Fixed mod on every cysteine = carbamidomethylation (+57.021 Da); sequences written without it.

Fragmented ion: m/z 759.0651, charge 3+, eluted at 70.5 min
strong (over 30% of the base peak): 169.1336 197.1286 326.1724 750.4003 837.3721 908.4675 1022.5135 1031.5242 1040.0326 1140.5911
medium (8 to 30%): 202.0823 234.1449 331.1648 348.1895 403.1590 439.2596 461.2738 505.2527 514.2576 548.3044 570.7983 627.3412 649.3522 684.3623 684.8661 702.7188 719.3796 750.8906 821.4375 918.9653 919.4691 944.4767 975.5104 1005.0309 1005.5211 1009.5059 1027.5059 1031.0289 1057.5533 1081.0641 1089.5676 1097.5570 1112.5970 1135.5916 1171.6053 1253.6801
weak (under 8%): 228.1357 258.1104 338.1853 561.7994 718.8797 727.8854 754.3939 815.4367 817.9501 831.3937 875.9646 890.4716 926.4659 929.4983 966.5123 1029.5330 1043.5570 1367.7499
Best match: PVELSDRETLLNSATTSLNSK
Certainty: 0.99
Also possible: nothing close
Modified residues: none
Elemental formula: C95H163N27O37
Precursor error: +1.4 ppm
Explained intensity: 81%
Bonds covered: 16 of 20
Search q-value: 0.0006
Source protein: T-complex protein 1 subunit delta (CCT4, P50991)
Observed mass: 2274.173 Da
Annotated peaks: a2 169.1336, b2 197.1286, int. NS 202.0823, int. LN 228.1357, y2 234.1449, b3 326.1724, y3-17 331.1648, y3 348.1895, b4 439.2596, y4 461.2738, b9-18^2 505.2527, b9^2 514.2576, y5 548.3044, b10-18^2 561.7994, b10^2 570.7983, b11^2 627.3412, y6 649.3522, b12^2 684.3623, b12^2 13C 684.8661, b13-18^2 718.8797, b13-18^2 13C 719.3796, b13^2 727.8854, y7 750.4003, b14-18^2 754.3939, y8 821.4375, y9 908.4675, y17^2 918.9653, y17^2 13C 919.4691, b8 926.4659, y18-18^2 966.5123, y18^2 975.5104, y10 1022.5135, b9 1027.5059, y19-18^2 1031.0289, y19-17^2 1031.5242, y19^2 1040.0326, y20-17^2 1081.0641, y20^2 1089.5676, a10 1112.5970, y11 1135.5916, b10 1140.5911, b11 1253.6801

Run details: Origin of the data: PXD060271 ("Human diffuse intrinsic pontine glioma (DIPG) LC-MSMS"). Sample origin: Homo sapiens. Digestion was done with trypsin. Which instrument and fragmentation? Q Exactive HF and HCD.